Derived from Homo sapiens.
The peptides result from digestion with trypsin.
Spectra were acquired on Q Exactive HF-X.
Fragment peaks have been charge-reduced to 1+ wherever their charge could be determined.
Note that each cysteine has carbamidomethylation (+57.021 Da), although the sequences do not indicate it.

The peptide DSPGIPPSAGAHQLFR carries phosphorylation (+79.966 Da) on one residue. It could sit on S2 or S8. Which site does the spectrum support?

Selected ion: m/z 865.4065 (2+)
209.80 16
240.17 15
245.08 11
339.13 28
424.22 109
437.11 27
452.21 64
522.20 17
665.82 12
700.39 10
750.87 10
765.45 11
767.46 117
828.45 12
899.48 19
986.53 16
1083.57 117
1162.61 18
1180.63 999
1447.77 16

A modification at S2 accounts for b4 at 437.11, y10 at 1083.57 and y11 at 1180.63, whereas one at S8 does not. Site = S2; peptide = DS[+79.9663]PGIPPSAGAHQLFR.

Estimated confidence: 0.99
Fragment assignments:
* 700.39 = y5
* 828.45 = y7
* 899.48 = y8
* 986.53 = y9
* 1083.57 = y10
* 1180.63 = y11
* 1447.77 = y14
* 437.11 = b4
* 1162.61 = y11-H2O
* 339.13 = b4-H3PO4
* 452.21 = b5-H3PO4